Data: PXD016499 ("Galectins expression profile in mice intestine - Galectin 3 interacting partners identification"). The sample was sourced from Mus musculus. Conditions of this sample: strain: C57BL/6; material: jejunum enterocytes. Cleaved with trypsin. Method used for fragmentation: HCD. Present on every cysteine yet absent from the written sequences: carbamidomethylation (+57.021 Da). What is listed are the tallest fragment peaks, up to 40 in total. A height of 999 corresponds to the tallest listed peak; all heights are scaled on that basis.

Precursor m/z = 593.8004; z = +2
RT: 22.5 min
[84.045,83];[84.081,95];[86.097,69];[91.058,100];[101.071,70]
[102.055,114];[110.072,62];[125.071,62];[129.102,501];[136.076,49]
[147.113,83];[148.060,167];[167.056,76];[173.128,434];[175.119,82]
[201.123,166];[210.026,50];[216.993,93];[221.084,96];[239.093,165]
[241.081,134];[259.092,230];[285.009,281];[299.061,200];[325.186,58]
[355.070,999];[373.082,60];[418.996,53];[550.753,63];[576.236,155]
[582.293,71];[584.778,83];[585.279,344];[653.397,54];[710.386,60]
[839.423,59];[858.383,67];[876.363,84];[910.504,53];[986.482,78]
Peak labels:
148.060: y1 +E
858.383: y7
986.482: y8 +K
201.123: b2 +TV
653.397: b6
910.504: b8 +QE
259.092: y2-H2O
173.128: a2
325.186: internal PVQ
84.045: imm. E-H2O
84.081: imm. K-NH3
101.071: imm. Q
102.055: imm. E
Interpretation: TVKPVQQEEE (99%)
Mods: none; Mass error: -1.3 ppm; Matched intensity: 29%; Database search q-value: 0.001; Precursor neutral mass: 1185.586 Da; Residues the ladder does not order: T1-V2, P4-Q6, Q7-E8